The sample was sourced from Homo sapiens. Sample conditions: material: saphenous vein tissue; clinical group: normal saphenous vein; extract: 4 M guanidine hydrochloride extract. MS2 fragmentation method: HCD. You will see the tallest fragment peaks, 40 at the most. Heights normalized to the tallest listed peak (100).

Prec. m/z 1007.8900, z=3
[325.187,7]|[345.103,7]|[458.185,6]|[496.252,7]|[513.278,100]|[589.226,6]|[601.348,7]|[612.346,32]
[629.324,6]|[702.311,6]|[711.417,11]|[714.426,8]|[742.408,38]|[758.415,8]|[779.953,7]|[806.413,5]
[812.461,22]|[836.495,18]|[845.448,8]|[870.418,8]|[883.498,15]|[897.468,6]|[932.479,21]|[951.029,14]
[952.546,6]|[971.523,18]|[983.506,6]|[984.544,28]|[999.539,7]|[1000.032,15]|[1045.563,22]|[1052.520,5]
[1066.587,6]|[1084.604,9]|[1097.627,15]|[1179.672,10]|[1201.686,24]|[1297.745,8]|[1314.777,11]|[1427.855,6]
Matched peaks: 513.278 y5, 612.346 y6 +V, 711.417 y7 +V, 812.461 y8 +T, 883.498 y9 +A, 984.544 y10 +T, 1097.627 y11 +L, 1297.745 y13 +SL, 629.324 b7, 742.408 b8 +I, 952.546 b10 +PI, 1066.587 b11 +N, 1179.672 b12 +I, 806.413 b16(2+), 496.252 y5-NH3, 897.468 b18-H2O(2+), 325.187 internal PIN
Shortlist:
- KVGSAADIPINISETDLSLLTATVVPPSGR - highly likely, 90%
PTMs: none
Precursor mass error: +2.9 ppm
Organism: Homo sapiens
Observed mass: 3020.648 Da
Order not shown by the fragments: K1-D7, P9-I10, S13-D16, S18-L19, P26-R30